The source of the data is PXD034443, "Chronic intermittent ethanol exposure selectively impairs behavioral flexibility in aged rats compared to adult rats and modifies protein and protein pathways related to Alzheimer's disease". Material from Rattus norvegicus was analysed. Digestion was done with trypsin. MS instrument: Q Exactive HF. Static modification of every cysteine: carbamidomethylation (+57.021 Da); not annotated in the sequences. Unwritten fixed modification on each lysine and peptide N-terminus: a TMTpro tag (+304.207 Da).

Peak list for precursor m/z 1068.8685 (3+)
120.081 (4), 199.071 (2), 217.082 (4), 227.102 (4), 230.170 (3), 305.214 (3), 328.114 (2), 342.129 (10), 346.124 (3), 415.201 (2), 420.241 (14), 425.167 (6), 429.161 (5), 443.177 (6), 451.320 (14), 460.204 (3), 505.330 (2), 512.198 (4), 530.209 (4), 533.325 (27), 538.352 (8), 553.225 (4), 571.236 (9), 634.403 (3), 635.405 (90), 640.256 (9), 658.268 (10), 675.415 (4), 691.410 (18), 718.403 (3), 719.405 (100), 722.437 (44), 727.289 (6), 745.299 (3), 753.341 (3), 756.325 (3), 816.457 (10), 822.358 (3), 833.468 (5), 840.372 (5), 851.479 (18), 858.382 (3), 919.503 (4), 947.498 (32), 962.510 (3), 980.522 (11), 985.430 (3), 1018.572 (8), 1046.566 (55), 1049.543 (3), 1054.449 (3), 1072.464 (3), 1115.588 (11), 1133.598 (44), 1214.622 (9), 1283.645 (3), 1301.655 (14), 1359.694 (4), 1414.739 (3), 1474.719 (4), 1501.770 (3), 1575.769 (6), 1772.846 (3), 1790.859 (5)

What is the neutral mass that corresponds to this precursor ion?
Computed: 3203.584 Da. Method: (m/z − 1.00728) × 3.

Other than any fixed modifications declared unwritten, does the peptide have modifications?
No reportable modification.

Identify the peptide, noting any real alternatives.
DLWPMVSPEDTQSLSFSEESPSK
P(correct): 0.99
Other candidates: none

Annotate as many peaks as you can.
y1 +K = 451.320; y2 +S = 538.352; y3 +P = 635.405; y4 +S = 722.437; y5 +E = 851.479; y6 +E = 980.522; y8 +FS = 1214.622; y9 +S = 1301.655; y10 +L = 1414.739; y11 +S = 1501.770; b1 +D = 420.241; b2 +L = 533.325; b3 +W = 719.405; b4 +P = 816.457; b5 +M = 947.498; b6 +V = 1046.566; b7 +S = 1133.598; b9 +PE = 1359.694; b10 +D = 1474.719; b11 +T = 1575.769; b13 +QS = 1790.859; y5-18 = 833.468; y6-18 = 962.510; y7-18 = 1049.543; y9-18 = 1283.645; b7-18 = 1115.588; b13-18 = 1772.846; a2 = 505.330; a3 = 691.410; a5 = 919.503; a6 = 1018.572; int. DT-18 = 199.071; int. DT = 217.082; int. PE = 227.102; int. EDT-18 = 328.114; int. PED = 342.129; int. EDT = 346.124; int. PMVS = 415.201; int. SPED = 429.161; int. PEDT = 443.177; int. PEDTQ = 571.236; int. PEDTQS = 658.268; immonium F = 120.081; intact tag = 305.214